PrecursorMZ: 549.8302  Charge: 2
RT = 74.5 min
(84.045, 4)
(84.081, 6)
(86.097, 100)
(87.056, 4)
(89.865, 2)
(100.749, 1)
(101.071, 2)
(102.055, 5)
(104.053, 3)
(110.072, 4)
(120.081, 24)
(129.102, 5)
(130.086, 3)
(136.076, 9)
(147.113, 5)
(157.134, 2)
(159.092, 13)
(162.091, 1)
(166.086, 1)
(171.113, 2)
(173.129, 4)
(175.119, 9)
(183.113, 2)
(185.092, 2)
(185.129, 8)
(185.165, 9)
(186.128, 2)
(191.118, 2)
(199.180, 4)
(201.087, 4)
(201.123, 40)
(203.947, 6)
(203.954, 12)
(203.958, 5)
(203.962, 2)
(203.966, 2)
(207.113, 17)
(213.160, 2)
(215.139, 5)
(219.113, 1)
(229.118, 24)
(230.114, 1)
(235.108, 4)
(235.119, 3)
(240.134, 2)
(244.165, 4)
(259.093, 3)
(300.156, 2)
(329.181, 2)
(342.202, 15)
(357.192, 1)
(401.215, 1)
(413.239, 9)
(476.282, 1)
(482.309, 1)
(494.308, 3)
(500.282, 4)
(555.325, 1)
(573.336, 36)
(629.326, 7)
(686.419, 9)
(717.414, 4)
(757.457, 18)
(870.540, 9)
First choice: DIIAIPTSIR - 99%
Modified residues: none | Theoretical neutral mass: 1097.6445 Da | Precursor mass error: +1.3 ppm | Intensity explained: 57% | Cleavages seen: 6 of 9 | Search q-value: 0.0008 | Observed mass: 1097.646 Da
Interpreted peaks:
175.12 y(1)+
476.28 y(4)+
573.34 y(5)+
686.42 y(6)+
757.46 y(7)+
870.54 y(8)+
229.12 b(2)+
342.20 b(3)+
413.24 b(4)+
555.33 y(5)-H2O+
201.12 a(2)+
157.13 internal IA-CO
185.13 internal IA
86.10 L/I immonium

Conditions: The protease used was trypsin. Run on Q Exactive.